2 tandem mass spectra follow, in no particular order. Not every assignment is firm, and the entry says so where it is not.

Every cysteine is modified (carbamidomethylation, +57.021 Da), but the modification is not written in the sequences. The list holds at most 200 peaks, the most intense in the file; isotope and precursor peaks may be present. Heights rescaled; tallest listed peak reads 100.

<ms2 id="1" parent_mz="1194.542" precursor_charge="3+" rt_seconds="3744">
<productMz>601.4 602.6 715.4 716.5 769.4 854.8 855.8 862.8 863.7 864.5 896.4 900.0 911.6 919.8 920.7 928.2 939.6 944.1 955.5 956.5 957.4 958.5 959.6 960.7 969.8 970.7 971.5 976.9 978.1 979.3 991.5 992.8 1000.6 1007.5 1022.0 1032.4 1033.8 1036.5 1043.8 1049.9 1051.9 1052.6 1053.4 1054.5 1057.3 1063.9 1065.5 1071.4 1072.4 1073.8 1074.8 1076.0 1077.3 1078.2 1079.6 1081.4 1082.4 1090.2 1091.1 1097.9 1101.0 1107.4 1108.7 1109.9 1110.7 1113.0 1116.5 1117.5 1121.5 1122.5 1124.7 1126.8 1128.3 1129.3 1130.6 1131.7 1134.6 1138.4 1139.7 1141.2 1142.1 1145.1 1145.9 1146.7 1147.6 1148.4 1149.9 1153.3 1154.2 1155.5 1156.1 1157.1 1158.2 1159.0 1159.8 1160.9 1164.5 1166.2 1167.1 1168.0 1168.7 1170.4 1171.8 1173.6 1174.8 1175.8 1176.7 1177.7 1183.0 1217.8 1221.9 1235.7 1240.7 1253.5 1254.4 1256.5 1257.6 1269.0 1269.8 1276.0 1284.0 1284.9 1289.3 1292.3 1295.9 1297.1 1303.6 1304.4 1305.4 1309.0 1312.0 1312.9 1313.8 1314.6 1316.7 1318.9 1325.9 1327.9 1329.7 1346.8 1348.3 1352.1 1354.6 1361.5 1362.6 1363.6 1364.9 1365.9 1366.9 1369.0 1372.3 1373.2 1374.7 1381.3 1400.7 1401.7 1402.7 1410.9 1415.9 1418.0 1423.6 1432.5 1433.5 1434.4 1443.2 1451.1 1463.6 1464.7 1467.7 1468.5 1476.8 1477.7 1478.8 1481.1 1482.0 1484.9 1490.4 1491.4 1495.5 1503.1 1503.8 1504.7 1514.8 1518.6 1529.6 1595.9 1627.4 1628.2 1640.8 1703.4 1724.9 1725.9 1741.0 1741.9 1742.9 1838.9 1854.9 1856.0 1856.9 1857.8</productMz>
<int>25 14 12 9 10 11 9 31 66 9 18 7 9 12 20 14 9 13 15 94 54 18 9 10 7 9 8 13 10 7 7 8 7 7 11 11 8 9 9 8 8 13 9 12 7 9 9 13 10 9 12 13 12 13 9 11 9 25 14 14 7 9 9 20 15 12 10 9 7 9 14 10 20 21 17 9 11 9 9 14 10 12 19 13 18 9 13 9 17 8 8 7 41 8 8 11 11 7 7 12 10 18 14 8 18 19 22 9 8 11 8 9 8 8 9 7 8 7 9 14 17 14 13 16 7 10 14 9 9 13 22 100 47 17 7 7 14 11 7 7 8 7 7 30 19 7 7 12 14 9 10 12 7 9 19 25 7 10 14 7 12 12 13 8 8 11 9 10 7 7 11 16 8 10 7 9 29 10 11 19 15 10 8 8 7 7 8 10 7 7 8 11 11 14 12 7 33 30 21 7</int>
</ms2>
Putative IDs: no peptide assigned
Observed mass: 3580.604 Da

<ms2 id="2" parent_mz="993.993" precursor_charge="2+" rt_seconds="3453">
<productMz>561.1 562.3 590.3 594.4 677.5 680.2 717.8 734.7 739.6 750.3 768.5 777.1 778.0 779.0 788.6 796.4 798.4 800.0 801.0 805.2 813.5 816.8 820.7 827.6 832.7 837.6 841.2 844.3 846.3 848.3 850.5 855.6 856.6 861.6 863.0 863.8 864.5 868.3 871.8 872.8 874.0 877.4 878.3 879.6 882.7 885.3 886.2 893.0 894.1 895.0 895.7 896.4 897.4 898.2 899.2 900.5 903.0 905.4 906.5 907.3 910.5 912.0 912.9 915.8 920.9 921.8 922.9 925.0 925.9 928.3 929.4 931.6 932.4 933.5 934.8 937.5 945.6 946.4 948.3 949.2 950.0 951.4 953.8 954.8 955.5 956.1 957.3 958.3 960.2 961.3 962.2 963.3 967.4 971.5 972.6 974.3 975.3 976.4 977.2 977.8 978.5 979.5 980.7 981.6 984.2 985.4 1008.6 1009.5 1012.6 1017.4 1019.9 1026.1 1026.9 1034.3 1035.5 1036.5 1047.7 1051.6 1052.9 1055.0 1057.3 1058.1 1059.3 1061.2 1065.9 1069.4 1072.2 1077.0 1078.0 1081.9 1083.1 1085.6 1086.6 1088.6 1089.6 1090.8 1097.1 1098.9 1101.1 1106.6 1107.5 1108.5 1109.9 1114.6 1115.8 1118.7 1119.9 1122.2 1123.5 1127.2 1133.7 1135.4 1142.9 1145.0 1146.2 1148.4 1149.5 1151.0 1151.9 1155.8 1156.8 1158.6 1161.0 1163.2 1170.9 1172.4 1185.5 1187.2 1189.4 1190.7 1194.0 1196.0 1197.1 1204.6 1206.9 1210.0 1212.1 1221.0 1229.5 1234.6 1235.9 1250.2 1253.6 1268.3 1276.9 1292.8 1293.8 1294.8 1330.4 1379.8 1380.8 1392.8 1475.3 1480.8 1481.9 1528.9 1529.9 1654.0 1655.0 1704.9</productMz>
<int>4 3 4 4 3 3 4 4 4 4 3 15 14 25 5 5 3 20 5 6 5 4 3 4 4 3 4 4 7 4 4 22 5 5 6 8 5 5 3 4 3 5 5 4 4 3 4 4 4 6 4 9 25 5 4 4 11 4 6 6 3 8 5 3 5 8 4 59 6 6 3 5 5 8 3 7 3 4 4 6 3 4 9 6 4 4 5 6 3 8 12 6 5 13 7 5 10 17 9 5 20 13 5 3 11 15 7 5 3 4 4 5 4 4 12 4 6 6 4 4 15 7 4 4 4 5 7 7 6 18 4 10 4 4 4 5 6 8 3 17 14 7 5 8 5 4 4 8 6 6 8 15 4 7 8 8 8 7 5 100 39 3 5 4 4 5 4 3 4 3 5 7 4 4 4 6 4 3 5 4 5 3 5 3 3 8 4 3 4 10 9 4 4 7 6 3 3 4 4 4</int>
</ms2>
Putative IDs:
1. YLTQTSGKEPTWNFWK selected as M+1 [90%]
Molecular formula: C94H132N22O26
Cleavages seen: 4 of 15
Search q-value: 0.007
Protein: Glutathione peroxidase (Gpx7, A0A8I6ARN0)
Protein positions: 130-145
Observed mass: 1985.971 Da (M+1 peak)
Stretches of unproven order: Y1-L2, T3-T5, S6-E9, P10-W12, N13-K16
What each peak is: 855.6: y14^2; 978.5: y7; 979.5: y7+i; 903.0: y15-H2O^2; 1379.8: y11; 1380.8: y11+i; 1008.6: b9; 1009.5: b9+i; 1392.8: b12; 594.4: y4; 590.3: b5-NH3

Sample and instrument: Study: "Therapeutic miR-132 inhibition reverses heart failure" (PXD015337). Species: Rattus norvegicus. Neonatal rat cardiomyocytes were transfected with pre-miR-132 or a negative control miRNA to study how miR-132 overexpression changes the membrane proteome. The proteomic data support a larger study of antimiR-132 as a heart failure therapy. Experimental condition: material: neonatal rat cardiomyocytes, membrane protein fraction. Peptides were produced with trypsin as the protease. The mass spectrometer was Orbitrap Fusion Lumos. Fragments were measured at unit resolution, so match them within 0.5 m/z.